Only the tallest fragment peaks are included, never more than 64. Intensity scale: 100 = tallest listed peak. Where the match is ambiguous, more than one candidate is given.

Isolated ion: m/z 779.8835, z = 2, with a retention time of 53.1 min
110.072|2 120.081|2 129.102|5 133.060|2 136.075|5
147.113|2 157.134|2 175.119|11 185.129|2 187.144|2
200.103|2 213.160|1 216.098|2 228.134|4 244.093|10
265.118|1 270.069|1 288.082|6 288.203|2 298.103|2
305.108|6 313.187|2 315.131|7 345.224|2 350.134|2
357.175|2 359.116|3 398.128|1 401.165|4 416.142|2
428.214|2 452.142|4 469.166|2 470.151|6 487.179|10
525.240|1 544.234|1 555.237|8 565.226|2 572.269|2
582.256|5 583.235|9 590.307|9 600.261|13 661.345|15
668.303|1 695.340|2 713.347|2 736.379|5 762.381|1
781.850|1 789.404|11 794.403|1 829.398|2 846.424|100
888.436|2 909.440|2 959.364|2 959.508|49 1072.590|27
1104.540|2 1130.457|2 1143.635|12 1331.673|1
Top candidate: GDDQALIGQAGGMGLR [99%]
PTMs: none; Calculated mass: 1557.7569 Da; Cleavages seen: 11 of 15; Protein match: peptidoglycan glycosyltransferase (Pden_2033, A1B3N1)
Interpreted peaks:
mz,ion
157.134,int. AL-CO
175.119,y1
185.129,int. AL
200.103,int. QA
216.098,int. DQ-CO
244.093,int. DQ
270.069,b3-H2O
288.082,b3
288.203,y2
313.187,int. QAL
315.131,int. DQA
345.224,y3
398.128,b4-H2O
416.142,b4
428.214,int. DQAL
469.166,b5-H2O
470.151,b5-NH3
487.179,b5
572.269,a6
582.256,b6-H2O
583.235,b6-NH3
590.307,y6
600.261,b6
661.345,y7
695.340,b7-H2O
713.347,b7
789.404,y8
829.398,y9-NH3
846.424,y9
959.508,y10
1072.590,y11
1143.635,y12

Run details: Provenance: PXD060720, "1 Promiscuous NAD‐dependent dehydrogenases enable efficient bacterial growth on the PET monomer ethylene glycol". Species: Paracoccus denitrificans SD1. Sample conditions: material: cells. The peptides result from digestion with trypsin. Fragmentation was carried out by HCD, with Orbitrap Exploris 480 as the instrument.